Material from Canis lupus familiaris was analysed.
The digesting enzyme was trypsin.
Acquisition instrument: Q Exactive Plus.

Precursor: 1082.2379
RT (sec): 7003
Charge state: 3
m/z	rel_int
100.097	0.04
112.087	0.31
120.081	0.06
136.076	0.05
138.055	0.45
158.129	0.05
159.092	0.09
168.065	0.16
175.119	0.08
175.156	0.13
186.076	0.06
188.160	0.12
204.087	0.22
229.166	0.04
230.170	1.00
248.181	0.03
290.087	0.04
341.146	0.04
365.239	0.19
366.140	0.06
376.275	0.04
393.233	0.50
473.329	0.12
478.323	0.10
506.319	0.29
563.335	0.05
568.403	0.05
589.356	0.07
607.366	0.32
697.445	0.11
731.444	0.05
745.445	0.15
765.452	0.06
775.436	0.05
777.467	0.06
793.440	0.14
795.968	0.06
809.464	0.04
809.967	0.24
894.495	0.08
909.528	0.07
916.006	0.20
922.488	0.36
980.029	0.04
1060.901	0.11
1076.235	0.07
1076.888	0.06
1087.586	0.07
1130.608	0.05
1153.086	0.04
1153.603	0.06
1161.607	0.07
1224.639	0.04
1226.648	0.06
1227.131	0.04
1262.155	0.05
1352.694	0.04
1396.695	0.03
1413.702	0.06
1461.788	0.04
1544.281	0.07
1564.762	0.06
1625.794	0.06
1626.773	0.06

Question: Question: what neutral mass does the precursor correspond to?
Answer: The m/z less the proton mass (1.00728), all multiplied by 3, is 3243.692 Da.

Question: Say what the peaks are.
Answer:
y1 +R	175.119
y14	1626.773
b1 +(tmt)-Y	393.233
b2 +L	506.319
b3 +T	607.366
b4 +W	793.440
b5 +E	922.488
b8++ +PLK(tmt)	745.445
b9++ +E	809.967
b11++ +PD	916.006
b12++ +Q	980.029
b14++ +TN	1087.586
b16++ +MF	1226.648
b17++ +A	1262.155
y18-NH3++	1153.603
b3-H2O	589.356
b4-H2O	775.436
a1	365.239
a2	478.323
a4	765.452
a5	894.495
p-CH4SO+++	1060.901
p-H2O+++	1076.235
internal PDQ	341.146
internal PLK(tmt)	568.403
internal EPLK(tmt)	697.445
internal PLK(tmt)EPD	909.528
imm R-NH3	112.087
imm F	120.081
imm Y	136.076
imm W	159.092
intact tag	230.170

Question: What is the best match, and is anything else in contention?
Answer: (tmt)-YLTWEPLK(tmt)EPDQTNMFAVTSM(ox)LR 85%; or (tmt)-YLTWEPLK(tmt)EPDQTNM(ox)FAVTSMLR 15%
Too few site-determining ions to place the modification firmly.

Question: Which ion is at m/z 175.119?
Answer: m/z 175.119 represents y1, namely the last residue (R), charge 1+.

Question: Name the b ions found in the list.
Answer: b1, b2, b3, b4, b5, b8, b9, b11, b12, b14, b16 and b17.

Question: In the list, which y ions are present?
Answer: y1 and y14.

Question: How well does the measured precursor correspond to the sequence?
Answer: The theoretical m/z is 1082.2311, which gives an error of +6.3 ppm.